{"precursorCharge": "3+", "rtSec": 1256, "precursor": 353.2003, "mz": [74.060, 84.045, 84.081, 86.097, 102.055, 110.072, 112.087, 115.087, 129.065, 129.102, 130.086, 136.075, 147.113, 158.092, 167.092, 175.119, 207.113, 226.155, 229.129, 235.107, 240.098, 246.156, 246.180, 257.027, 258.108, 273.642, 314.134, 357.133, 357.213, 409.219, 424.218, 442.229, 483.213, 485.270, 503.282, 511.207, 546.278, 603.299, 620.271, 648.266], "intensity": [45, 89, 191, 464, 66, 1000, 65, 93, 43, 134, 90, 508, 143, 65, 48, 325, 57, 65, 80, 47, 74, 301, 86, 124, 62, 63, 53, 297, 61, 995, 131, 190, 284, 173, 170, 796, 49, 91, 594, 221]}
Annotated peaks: L/I immonium (86.097), K-NH3 immonium (84.081), b4 (442.229), y4-H2O (485.270), y4 (503.282), y1 (147.113), y1-H2O (129.102), b4-H2O (424.218), y1-NH3 (130.086), E-H2O immonium (84.045), y2 (246.180), E immonium (102.055), b2 (226.155), y3-NH3 (357.213), y1(2+) (74.060)
Peptide call: KPDTIEQVK, probability 0.99
PTMs: none; Molecular formula: C46H80N12O16; Calculated monoisotopic mass: 1056.5815 Da; Matched intensity: 25%; Bond coverage: 5 of 8; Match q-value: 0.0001; Protein: Ovule protein (G4V6T7); Residues: 23-31; Measured neutral mass: 1056.579 Da; Order taken from the database: K1-P2, D3-T4, E6-Q7

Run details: Material from Schistosoma mansoni was analysed. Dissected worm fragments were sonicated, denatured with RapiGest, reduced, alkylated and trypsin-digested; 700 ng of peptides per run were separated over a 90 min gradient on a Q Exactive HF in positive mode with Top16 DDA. Protease for the digest: trypsin. Instrument of acquisition: Q Exactive HF.